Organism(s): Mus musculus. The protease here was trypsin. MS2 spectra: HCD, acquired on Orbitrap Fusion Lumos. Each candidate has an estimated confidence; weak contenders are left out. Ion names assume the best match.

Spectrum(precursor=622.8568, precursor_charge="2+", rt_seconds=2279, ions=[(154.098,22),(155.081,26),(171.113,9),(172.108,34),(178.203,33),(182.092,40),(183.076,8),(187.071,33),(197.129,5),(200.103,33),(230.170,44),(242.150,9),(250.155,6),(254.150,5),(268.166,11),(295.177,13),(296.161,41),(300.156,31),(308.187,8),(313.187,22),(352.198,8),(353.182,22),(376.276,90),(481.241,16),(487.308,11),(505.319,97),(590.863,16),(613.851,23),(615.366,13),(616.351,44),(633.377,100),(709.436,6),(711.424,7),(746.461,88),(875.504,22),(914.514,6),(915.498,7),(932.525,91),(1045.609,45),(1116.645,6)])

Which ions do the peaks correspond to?
171.113 [int LG], 172.108 [a2], 182.092 [b2-H2O], 183.076 [b2-NH3], 187.071 [int GE], 200.103 [b2], 230.170 [tag ion], 242.150 [int LQ], 295.177 [b3-H2O], 296.161 [b3-NH3], 300.156 [int LGE], 313.187 [b3], 352.198 [b4-H2O], 353.182 [b4-NH3], 376.276 [y1], 481.241 [b5-H2O], 487.308 [y2-H2O], 505.319 [y2], 613.851 [parent-H2O^2+], 615.366 [y3-H2O], 616.351 [y3-NH3], 633.377 [y3], 746.461 [y4], 875.504 [y5], 914.514 [y6-H2O], 915.498 [y6-NH3], 932.525 [y6], 1045.609 [y7], 1116.645 [y8]

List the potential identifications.
QALGELQEK(tmt), firm